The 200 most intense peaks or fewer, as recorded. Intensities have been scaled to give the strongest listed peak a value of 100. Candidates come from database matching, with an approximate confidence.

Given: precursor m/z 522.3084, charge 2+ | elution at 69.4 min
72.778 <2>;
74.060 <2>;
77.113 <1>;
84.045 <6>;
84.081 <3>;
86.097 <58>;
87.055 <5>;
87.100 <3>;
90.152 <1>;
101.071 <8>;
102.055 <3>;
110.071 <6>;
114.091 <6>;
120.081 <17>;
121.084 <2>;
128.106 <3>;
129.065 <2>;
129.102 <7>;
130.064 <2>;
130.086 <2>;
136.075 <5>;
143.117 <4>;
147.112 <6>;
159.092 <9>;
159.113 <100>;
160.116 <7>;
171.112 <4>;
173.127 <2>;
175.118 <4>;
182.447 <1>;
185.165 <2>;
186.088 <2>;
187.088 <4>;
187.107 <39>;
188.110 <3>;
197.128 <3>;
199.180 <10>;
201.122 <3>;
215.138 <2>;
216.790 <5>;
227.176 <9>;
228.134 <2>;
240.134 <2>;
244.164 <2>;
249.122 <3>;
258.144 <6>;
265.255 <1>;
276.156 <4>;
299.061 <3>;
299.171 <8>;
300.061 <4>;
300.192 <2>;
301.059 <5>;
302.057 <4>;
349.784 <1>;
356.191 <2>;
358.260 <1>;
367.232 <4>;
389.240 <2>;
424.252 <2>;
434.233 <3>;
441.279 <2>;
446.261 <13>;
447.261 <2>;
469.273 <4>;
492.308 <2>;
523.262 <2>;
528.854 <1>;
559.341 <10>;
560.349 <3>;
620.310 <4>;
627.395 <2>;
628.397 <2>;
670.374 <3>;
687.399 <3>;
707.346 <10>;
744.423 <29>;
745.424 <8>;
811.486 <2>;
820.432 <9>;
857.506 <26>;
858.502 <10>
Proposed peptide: SVLGQLGIT[+27.9949]K, good, 90%
Modifications: formylation on T9; Formula: C46H82N12O15; Error: -0.0 ppm; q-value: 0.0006; Measured neutral mass: 1042.602 Da
Identified fragments: y1 (147.112); y2 (276.156); y3 (389.240); y4 (446.261); y5 (559.341); y6 (687.399); y7 (744.423); y8 (857.506); b2 (187.107); b3 (300.192); y1-H2O (129.102); y1-NH3 (130.086); y2-H2O (258.144); y6-NH3 (670.374); a2 (159.113); int LG-CO (143.117); int LG (171.112); int GQ (186.088); int LGQ (299.171); int GQLG (356.191); imm Q-NH3 (84.045); imm K-NH3 (84.081); imm L/I (86.097); imm Q (101.071); imm L/I M+1 (87.100); a2 M+1 (160.116); b2 M+1 (188.110); y4 M+1 (447.261); y5 M+1 (560.349); y7 M+1 (745.424); y8 M+1 (858.502)

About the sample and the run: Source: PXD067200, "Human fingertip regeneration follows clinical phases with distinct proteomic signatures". The biological material was derived from Homo sapiens. The proteins had been digested by trypsin. MS/MS acquired on Q Exactive HF.